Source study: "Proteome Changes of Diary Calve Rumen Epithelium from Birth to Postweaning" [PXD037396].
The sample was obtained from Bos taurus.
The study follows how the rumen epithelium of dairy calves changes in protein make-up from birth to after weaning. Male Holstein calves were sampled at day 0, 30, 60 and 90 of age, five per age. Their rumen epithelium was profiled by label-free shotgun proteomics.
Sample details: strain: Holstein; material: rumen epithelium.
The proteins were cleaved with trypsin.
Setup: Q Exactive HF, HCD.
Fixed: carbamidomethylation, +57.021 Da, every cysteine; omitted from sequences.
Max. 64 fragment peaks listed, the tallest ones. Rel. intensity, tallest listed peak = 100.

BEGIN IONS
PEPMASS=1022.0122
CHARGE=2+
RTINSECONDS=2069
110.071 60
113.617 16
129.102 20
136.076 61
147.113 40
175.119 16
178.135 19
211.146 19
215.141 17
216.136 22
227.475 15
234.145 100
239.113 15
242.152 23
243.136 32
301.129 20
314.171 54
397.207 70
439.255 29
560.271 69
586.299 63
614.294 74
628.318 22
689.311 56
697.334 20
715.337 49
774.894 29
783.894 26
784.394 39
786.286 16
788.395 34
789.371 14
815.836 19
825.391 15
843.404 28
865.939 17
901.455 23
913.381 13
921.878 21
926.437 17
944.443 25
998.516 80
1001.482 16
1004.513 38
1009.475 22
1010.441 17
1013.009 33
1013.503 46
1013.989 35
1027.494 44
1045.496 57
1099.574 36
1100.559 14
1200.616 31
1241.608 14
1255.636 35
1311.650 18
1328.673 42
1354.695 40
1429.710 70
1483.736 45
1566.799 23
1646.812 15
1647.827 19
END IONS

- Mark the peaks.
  [(110.071, "imm(H)"), (129.102, "y(1)-H2O"), (136.076, "imm(Y)"), (147.113, "y(1)"), (211.146, "PL internal"), (215.141, "a(2)"), (216.136, "y(2)-H2O"), (234.145, "y(2)"), (239.113, "HT internal"), (243.136, "b(2)"), (301.129, "YH internal"), (314.171, "b(3)"), (397.207, "y(3)"), (439.255, "PLVE internal"), (560.271, "y(4)"), (586.299, "a(5)"), (614.294, "b(5)"), (628.318, "b(11)++"), (689.311, "y(5)"), (697.334, "b(6)-H2O"), (715.337, "b(6)"), (774.894, "y(13)-H2O++"), (783.894, "y(13)++"), (784.394, "y(13)++ 13C"), (788.395, "y(6)"), (825.391, "b(7)-H2O"), (843.404, "b(7)"), (901.455, "y(7)"), (926.437, "b(8)-H2O"), (944.443, "b(8)"), (998.516, "y(8)"), (1013.009, "precursor-H2O++"), (1013.503, "precursor-NH3++"), (1027.494, "b(9)-H2O"), (1045.496, "b(9)"), (1099.574, "y(9)"), (1200.616, "y(10)"), (1255.636, "b(11)"), (1311.650, "y(11)-NH3"), (1328.673, "y(11)"), (1354.695, "b(12)"), (1429.710, "y(12)"), (1483.736, "b(13)"), (1566.799, "y(13)"), (1646.812, "b(14)"), (1647.827, "b(14) 13C")]

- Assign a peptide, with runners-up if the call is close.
  LEAYHTQTTPLVEYYSK (99%)

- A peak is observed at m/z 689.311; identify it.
  That peak, m/z 689.311, is y(5): the last 5 residues (EYYSK), charge 1+.

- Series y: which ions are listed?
  y1, y2, y3, y4, y5, y6, y7, y8, y9, y10, y11, y12 and y13.

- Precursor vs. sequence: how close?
  Compared with the calculated m/z (1022.0071), the error amounts to +5.0 ppm.